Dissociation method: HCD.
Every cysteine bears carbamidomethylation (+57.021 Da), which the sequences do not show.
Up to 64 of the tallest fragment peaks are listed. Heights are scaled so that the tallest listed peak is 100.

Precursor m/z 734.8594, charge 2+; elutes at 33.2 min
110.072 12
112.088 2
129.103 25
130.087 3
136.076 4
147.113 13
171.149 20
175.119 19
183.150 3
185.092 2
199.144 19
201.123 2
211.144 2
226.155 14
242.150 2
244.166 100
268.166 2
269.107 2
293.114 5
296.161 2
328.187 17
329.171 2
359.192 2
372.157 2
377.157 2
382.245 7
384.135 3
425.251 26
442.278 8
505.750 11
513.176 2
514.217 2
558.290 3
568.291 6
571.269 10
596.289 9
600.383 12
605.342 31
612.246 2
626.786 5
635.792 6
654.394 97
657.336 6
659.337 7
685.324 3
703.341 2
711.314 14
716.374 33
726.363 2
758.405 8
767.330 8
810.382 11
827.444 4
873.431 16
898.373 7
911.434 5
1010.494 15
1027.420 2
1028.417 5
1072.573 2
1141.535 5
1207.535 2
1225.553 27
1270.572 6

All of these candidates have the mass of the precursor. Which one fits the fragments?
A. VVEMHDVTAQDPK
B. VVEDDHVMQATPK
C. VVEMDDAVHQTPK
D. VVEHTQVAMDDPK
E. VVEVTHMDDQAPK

A
Matching b and y ions: 21 for A, 10 for B, 12 for C, 11 for D and 12 for E.

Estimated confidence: 0.99
Peak identities: 110.072 immonium H | 129.103 y1-H2O | 130.087 y1-NH3 | 147.113 y1 | 171.149 a2 | 199.144 b2 | 201.123 internal VT | 226.155 y2-H2O | 244.166 y2 | 269.107 internal MH | 328.187 b3 | 359.192 y3 | 384.135 internal MHD | 505.750 y9++ | 513.176 internal EMHD | 558.290 y5 | 568.291 a5 | 571.269 y10++ | 596.289 b5 | 626.786 y11-H2O++ | 635.792 y11++ | 659.337 y6 | 685.324 y12++ | 711.314 b6 | 758.405 y7 | 810.382 b7 | 873.431 y8 | 911.434 b8 | 1010.494 y9 | 1141.535 y10 | 1207.535 b11-H2O | 1225.553 b11 | 1270.572 y11